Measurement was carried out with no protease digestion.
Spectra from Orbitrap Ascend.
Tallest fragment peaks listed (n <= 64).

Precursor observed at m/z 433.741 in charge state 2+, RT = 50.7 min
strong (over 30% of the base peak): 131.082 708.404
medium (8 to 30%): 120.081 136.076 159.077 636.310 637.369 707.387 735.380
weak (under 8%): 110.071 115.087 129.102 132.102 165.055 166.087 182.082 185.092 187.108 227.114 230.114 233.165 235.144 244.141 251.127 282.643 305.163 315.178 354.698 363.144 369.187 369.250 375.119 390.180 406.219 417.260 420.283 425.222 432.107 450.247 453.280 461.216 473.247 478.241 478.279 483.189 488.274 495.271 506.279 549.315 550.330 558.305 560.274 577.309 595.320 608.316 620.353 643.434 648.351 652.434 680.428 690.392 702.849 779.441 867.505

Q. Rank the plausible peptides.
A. SAASRYVL - 0.99

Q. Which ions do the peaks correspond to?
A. 131.082: a2; 132.102: y1; 136.076: immonium Y; 159.077: b2; 230.114: b3; 244.141: internal-SR; 315.178: internal-ASR; 425.222: p-NH3^2; 473.247: b5; 478.241: internal-ASRY; 550.330: y4; 608.316: a6; 636.310: b6; 637.369: y5; 690.392: y6-H2O; 707.387: a7; 708.404: y6; 735.380: b7; 779.441: y7

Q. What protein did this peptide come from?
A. Non-receptor tyrosine-protein kinase TNK1 (TNK1, Q13470), residues 656 to 663.

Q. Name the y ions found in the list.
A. y1, y4, y5, y6 and y7.

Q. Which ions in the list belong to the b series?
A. b2, b3, b5, b6 and b7.

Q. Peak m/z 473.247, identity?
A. At m/z 473.247: b5, corresponding to the first 5 residues (SAASR), charge 1+.